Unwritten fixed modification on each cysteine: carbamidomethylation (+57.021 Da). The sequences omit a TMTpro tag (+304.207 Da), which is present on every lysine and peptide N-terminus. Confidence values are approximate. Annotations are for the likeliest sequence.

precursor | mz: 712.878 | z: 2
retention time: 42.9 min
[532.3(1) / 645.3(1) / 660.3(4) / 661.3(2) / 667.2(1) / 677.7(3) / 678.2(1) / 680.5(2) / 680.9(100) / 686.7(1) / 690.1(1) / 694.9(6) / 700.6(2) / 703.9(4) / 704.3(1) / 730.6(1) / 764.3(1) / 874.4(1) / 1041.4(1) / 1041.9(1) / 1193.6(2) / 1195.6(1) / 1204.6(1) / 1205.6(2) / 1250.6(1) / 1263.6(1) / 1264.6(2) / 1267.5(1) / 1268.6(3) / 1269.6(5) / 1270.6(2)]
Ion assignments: 703.9 (precursor-H2O^2)
Putative IDs:
1) GAVENVSAM[Oxidation]AR | high, 90%
PTMs: oxidation on M9
Chemical formula: C52[13C]7H102N16[15N]2O20S
Theoretical neutral mass: 1423.7414 Da
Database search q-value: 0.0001
From protein: Penicillin amidase (KY5_7669c, A0A291QME1)
Position in protein: 539-549
Organism: Streptomyces formicae
Observed mass: 1423.741 Da

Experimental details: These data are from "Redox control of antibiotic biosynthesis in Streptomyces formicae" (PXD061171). The sample originates from Streptomyces formicae. Conditions of this sample: material: whole-cell biomass; medium: SFM agar; time: 5 days growth. Protease for the digest: trypsin. Peptides were fragmented with CID and the spectra were recorded on Orbitrap Eclipse. The fragment scans are low resolution (about ±0.5 m/z).